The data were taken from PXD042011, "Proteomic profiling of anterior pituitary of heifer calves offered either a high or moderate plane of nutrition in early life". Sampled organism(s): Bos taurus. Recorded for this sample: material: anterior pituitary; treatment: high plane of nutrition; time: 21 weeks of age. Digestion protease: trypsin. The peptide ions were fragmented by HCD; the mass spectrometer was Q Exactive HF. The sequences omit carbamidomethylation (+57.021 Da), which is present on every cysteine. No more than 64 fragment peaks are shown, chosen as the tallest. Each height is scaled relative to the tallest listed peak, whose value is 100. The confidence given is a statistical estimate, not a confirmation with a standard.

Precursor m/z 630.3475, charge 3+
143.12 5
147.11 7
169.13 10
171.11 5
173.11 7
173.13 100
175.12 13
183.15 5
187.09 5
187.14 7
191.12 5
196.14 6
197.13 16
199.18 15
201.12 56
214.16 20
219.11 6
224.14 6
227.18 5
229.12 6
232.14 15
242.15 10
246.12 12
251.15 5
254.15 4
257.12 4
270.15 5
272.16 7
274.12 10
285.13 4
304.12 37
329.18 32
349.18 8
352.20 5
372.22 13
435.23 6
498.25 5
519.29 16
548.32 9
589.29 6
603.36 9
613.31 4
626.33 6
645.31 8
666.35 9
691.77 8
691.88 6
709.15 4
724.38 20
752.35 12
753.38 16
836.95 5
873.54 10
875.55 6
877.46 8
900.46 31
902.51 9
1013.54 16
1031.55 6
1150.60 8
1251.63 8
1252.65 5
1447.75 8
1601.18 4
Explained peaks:
GL-CO internal: 143.12
PV-CO internal: 169.13
GL internal: 171.11
a2+: 173.13
y1+: 175.12
PV internal: 197.13
b2+: 201.12
IQ-CO internal: 214.16
IQ internal: 242.15
HL internal: 251.15
b3+: 329.18
y3+: 349.18
PVTH internal: 435.23
y5+: 519.29
PVTHL internal: 548.32
y11++: 626.33
y6+: 666.35
y13++: 724.38
y7+: 753.38
y8+: 900.46
y9+: 1013.54
y10+: 1150.60
y11+: 1251.63
y13+: 1447.75
First choice: SIQLPVTHLFSFGLSSR
Estimated confidence: 99%
Modified residues: none; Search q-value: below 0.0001; Taxon: Bos taurus